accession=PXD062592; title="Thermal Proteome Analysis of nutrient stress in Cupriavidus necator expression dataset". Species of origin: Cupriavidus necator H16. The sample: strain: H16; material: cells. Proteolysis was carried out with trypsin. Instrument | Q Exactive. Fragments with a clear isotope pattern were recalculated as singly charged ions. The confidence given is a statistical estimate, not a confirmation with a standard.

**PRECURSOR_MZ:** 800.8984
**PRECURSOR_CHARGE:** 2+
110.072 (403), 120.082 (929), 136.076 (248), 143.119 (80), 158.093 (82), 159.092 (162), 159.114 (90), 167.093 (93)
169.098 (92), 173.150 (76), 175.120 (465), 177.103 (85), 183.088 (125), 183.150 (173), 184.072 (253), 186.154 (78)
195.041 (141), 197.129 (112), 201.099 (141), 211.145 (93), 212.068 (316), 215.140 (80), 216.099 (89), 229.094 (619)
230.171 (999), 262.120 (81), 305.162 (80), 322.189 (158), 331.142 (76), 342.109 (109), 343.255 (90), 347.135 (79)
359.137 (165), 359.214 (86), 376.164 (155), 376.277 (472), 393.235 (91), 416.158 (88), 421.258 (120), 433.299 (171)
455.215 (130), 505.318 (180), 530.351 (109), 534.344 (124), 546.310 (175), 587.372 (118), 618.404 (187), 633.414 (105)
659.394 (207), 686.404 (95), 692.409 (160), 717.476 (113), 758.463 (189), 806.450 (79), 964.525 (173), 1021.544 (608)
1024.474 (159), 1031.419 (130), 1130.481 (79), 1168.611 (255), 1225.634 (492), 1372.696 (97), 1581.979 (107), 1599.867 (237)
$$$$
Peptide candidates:
- NNFGFGGTNGTLVFR (prob. 99%)
Mods: none
Chemical formula: C72H105N21O21
Precursor error: +1.8 ppm
Cleavages seen: 11 of 14
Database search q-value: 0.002
Protein: 3-oxoacyl-[acyl-carrier-protein] synthase 2 (fabF, Q0K8M3)
Protein positions: 394-408
Organism: Cupriavidus necator
Observed mass: 1599.782 Da
Residues the ladder does not order: G7-T8, G10-T11
Fragment ions: 120.08 -> imm F; 158.09 -> y1-NH3; 175.12 -> y1; 197.13 -> int TL-H2O; 201.10 -> a2; 212.07 -> b2-NH3; 215.14 -> int TL; 216.10 -> int TN; 229.09 -> b2; 262.12 -> int NF; 305.16 -> y2-NH3; 322.19 -> y2; 359.14 -> b3-NH3; 376.16 -> b3; 416.16 -> b4-NH3; 421.26 -> y3; 534.34 -> y4; 692.41 -> y6; 806.45 -> y7; 964.53 -> y9; 1021.54 -> y10; 1168.61 -> y11; 1225.63 -> y12; 1372.70 -> y13